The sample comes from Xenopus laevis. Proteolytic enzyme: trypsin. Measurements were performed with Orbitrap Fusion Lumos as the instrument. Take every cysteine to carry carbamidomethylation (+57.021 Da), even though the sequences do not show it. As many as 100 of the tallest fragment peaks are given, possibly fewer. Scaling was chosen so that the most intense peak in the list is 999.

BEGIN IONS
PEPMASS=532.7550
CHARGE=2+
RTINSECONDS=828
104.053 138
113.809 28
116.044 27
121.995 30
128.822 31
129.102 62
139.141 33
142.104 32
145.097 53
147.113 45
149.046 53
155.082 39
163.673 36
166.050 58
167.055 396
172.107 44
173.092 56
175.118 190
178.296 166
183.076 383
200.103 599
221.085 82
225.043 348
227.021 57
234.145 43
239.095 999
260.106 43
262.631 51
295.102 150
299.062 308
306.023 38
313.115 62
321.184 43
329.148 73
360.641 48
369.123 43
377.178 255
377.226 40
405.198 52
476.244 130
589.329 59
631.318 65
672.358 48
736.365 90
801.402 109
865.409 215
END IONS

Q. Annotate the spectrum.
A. 175.118 = y1 +R, 377.178 = y3 +SD, 476.244 = y4 +V, 589.329 = y5 +L, 736.365 = y6 +M[+15.9949], 865.409 = y7 +E, 200.103 = b2 +AQ, 329.148 = b3 +E, 183.076 = b2-NH3, 172.107 = a2, 104.053 = M immonium

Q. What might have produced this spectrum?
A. AQEM[+15.9949]LVSDR
P(correct): 0.99

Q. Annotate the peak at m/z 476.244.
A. m/z 476.244: y4, the last 4 residues (VSDR), charge 1+.